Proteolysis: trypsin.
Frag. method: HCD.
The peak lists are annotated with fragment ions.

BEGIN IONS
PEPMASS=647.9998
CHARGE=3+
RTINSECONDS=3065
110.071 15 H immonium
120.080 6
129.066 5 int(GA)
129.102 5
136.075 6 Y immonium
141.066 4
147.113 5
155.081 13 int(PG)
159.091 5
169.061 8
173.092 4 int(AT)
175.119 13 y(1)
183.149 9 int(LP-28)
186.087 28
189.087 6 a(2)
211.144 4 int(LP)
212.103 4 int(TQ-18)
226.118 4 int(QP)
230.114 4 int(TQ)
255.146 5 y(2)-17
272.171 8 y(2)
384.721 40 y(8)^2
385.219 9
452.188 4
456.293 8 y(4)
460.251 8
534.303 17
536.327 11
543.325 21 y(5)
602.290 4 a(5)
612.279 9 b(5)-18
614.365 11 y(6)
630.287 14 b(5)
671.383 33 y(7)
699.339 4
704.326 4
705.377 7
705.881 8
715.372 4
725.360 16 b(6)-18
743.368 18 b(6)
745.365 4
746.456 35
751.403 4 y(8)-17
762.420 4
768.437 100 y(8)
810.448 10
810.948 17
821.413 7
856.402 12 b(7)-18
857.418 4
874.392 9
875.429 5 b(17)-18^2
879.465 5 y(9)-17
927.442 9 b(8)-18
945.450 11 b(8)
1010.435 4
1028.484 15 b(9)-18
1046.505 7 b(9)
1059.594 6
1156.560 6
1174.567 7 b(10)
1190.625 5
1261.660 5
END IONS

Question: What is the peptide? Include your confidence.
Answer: ESIYHIMATQPGASALPR
P(correct): 99%